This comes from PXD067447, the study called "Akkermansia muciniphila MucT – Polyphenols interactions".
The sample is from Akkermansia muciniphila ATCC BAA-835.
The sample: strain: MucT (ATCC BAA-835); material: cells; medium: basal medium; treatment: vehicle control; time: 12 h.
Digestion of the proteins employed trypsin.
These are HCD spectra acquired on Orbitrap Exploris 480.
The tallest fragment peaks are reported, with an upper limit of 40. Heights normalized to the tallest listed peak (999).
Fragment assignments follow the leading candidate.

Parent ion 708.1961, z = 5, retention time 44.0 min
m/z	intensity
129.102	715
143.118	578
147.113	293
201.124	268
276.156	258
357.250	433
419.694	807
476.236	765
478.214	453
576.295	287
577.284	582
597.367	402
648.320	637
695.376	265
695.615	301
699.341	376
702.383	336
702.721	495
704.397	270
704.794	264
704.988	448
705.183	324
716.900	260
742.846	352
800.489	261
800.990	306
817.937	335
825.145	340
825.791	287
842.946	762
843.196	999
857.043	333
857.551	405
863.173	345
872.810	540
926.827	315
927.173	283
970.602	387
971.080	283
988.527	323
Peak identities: 147.113 y1, 357.250 y3, 597.367 y11²⁺, 800.489 y14²⁺, 857.043 y15²⁺, 970.602 y17²⁺, 825.145 y22³⁺, 419.694 b8²⁺, 476.236 b9²⁺, 576.295 b11²⁺, 699.341 b13²⁺, 742.846 b14²⁺, 129.102 y1-H2O, 648.320 b6-H2O, 704.794 precursor-NH3⁵⁺, 800.990 y14²⁺ 13C, 857.551 y15²⁺ 13C
Ranked matches:
1. DGSRLHGDILSMDSLNIILRHPQLGQISLPLK [fairly confident]
PTMs: none | Monoisotopic mass: 3535.9297 Da | Share of listed intensity explained: 44% | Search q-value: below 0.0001 | Order taken from the database: D1-D8, M12-D13, N16-I17, L19-H21, P22-L29, P30-L31